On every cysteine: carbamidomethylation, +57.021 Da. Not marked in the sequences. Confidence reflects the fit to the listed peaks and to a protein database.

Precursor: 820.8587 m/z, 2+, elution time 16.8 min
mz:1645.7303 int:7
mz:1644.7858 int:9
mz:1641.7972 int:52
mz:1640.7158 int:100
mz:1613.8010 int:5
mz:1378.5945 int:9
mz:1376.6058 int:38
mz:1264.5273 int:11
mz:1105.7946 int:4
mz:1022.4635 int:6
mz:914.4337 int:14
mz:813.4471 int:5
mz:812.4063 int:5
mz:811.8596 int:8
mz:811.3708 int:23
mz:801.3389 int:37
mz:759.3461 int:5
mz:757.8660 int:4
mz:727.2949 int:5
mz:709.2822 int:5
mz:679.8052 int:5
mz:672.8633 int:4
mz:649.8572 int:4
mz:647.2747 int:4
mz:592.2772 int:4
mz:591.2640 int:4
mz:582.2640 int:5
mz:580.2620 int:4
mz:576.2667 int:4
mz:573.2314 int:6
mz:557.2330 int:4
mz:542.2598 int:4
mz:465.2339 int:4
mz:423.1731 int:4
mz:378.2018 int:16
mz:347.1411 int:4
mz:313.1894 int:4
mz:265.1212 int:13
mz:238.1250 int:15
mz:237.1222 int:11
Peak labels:
a2 237.1222
b2 265.1212
b3 378.2018
b4 465.2339
b5 580.2620
y12-H2O^2 679.8052
b6-H2O 709.2822
b6 727.2949
y7 801.3389
precursor-H2O^2 811.8596
y8 914.4337
y12 1376.6058
precursor 1640.7158
Call: TYLSDM[Oxidation]IGYDMTSK (90%)
Elemental formula: C70H109N15O26S2; Monoisotopic mass: 1639.7110 Da; Mass error: -4.9 ppm; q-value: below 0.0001; Organism: Akkermansia muciniphila; Measured neutral mass: 1639.703 Da; Order taken from the database: T1-Y2, G8-K14

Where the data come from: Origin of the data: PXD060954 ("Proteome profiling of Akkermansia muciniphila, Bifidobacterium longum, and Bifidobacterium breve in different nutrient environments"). In terms of species, the sample is from Akkermansia muciniphila ATCC BAA-835. Peptides were produced with trypsin as the protease. Source instrument: timsTOF Pro.